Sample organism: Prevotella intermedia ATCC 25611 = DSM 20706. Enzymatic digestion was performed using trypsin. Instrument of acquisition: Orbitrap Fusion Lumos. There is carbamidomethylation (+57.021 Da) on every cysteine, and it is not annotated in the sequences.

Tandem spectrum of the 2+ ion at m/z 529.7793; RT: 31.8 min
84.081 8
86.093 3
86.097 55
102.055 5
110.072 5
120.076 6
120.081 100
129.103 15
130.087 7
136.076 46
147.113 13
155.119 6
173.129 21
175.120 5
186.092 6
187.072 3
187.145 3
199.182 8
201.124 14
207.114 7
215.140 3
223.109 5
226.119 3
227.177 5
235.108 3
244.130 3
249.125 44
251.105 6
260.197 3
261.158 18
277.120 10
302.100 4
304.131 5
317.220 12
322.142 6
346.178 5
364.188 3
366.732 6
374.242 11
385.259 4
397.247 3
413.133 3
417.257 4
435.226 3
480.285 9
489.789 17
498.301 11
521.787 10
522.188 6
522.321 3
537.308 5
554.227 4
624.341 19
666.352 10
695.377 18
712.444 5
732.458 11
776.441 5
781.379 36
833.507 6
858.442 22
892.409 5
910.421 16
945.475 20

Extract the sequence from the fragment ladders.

The precursor appears at m/z 529.7793 with charge 2+; its neutral mass is 1057.544 Da.

y-ion series, C-terminus onward, starting at 19.018 (water plus a proton):
y1 147.113: +128.095 = K
y2 261.158: +114.045 = N
y3 374.242: +113.084 = L/I
y4 537.308: +163.066 = Y
y5 624.341: +87.033 = S
y6 695.377: +71.036 = A
y7 858.442: +163.065 = Y
y8 945.475: +87.033 = S
Between the last y ion and the whole peptide (MH+): 113.08 = L/I

b ions: N-terminus first, starting mass one proton (1.007):
b2 201.124: +200.117 = perhaps L/I + S, or T + V (order unknown)
b3 364.188: +163.064 = Y
b4 435.226: +71.038 = A

LSYASYINK is the matched peptide, and its calculated mass is 1057.544 Da. Telling L from I takes more than these masses.

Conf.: 99%
What each peak is: 84.081 = imm(K-17), 86.097 = imm(L/I), 129.103 = y1-18, 130.087 = y1-17, 136.076 = imm(Y), 147.113 = y1, 173.129 = a2, 201.124 = b2, 244.130 = y2-17, 261.158 = y2, 304.131 = int. SYA-18, 322.142 = int. SYA, 346.178 = b3-18, 364.188 = b3, 374.242 = y3, 435.226 = b4, 537.308 = y4, 624.341 = y5, 695.377 = y6, 858.442 = y7, 945.475 = y8